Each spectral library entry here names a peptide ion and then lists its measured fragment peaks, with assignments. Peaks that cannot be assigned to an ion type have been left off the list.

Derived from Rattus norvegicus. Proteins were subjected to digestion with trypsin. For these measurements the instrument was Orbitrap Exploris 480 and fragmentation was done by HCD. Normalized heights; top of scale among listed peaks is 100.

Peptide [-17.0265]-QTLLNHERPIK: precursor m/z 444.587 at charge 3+
110.071	12	immonium H
129.102	13	y1-H2O
130.086	15	y1-NH3
147.113	18	y1
185.092	21	a2
199.181	8	LL-CO internal
213.087	9	b2
227.176	5	LL internal
228.133	4	LN internal
252.110	5	NH internal
308.161	11	b3-H2O
326.173	7	b3
336.198	3	y8^3+
357.251	5	y3
365.196	3	LNH internal
373.893	12	y9^3+
383.203	3	ERP internal
390.229	40	y6^2+
438.585	3	p-H2O^3+
438.739	27	y7-NH3^2+
438.912	7	p-NH3^3+
447.251	79	y7^2+
488.259	6	b8^2+
494.785	8	y8-H2O^2+
495.280	26	y8-NH3^2+
503.793	100	y8^2+
513.352	7	y4
536.782	6	b9^2+
551.332	4	y9-H2O^2+
551.828	9	y9-NH3^2+
560.335	44	y9^2+
593.324	3	b10^2+
625.368	5	y5-NH3
642.395	18	y5
779.453	11	y6
893.495	8	y7
Conf.: 0.99

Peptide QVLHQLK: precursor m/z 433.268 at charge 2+
110.071	42	immonium H
129.102	39	y1-H2O
130.086	23	y1-NH3
147.113	36	y1
200.139	30	a2
210.124	11	b2-H2O
228.135	7	b2
251.152	5	LH internal
260.197	8	y2
263.160	16	y4^2+
266.125	9	HQ internal
294.667	19	b5-H2O^2+
319.702	15	y5^2+
323.209	4	b3-H2O
351.210	4	b6-H2O^2+
370.246	7	y3-H2O
371.230	8	y3-NH3
379.208	13	LHQ internal
388.255	12	y3
424.262	65	p-H2O^2+
424.757	100	p-NH3^2+
460.266	5	b4-H2O
461.256	7	b4-NH3
478.277	8	b4
492.296	2	LHQL internal
525.316	25	y4
588.331	8	b5-H2O
589.310	21	b5-NH3
638.400	31	y5
719.424	4	b6
737.469	4	y6
Conf.: 0.99